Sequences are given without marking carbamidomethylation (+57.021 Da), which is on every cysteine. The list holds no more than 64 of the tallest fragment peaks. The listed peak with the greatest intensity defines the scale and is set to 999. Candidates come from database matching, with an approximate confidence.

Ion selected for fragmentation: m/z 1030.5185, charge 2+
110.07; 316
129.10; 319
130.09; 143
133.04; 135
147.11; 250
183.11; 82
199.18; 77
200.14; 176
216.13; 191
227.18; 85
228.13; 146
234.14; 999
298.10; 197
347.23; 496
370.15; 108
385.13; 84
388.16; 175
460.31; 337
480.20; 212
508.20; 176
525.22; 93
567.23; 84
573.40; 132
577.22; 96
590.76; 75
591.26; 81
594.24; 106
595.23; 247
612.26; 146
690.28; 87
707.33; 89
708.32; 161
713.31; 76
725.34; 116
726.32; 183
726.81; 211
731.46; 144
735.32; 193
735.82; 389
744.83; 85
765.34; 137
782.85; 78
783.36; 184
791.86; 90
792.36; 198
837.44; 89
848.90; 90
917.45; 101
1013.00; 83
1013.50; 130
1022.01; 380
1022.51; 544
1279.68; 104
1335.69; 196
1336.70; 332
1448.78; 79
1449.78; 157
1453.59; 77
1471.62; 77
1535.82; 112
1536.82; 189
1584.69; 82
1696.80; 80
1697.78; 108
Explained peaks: 110.07 -> imm. H | 129.10 -> y1-H2O | 130.09 -> y1-NH3 | 133.04 -> imm. C(cam) | 147.11 -> y1 | 199.18 -> int LL-CO | 200.14 -> a2 | 216.13 -> y2-H2O | 227.18 -> int LL | 228.13 -> b2 | 234.14 -> y2 | 298.10 -> int CH | 347.23 -> y3 | 370.15 -> b3-H2O | 385.13 -> int CHS | 388.16 -> b3 | 460.31 -> y4 | 508.20 -> b4-NH3 | 525.22 -> b4 | 573.40 -> y5 | 590.76 -> b13-H2O++ | 591.26 -> b13-H2O++ isotope | 594.24 -> b5-H2O | 595.23 -> b5-NH3 | 612.26 -> b5 | 707.33 -> b6-H2O | 708.32 -> b6-NH3 | 725.34 -> b6 | 731.46 -> y7 | 735.32 -> b16-H2O++ | 765.34 -> b7-NH3 | 791.86 -> b17-H2O++ | 1335.69 -> y15 | 1448.78 -> y16 | 1535.82 -> y17 | 1536.82 -> y17 isotope
Possible identities:
1. QVCHSLGGGTGSGMGTLLISK (0.99)
Modified residues: only the fixed ones
Molecular formula: C85H146N26O29S2
Precursor error: +1.7 ppm
Backbone bonds with an ion: 11 of 20
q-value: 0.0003
Organism: Chlamydomonas reinhardtii
Specificity: one end was not made by the enzyme

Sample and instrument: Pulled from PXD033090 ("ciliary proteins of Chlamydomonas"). This sample is of Chlamydomonas reinhardtii origin. Sample details: strain: 21gr (CC-1690, mt+); genotype: wild type; material: cilia. The peptides result from digestion with trypsin. Fragmentation was carried out by HCD, with Q Exactive HF as the instrument.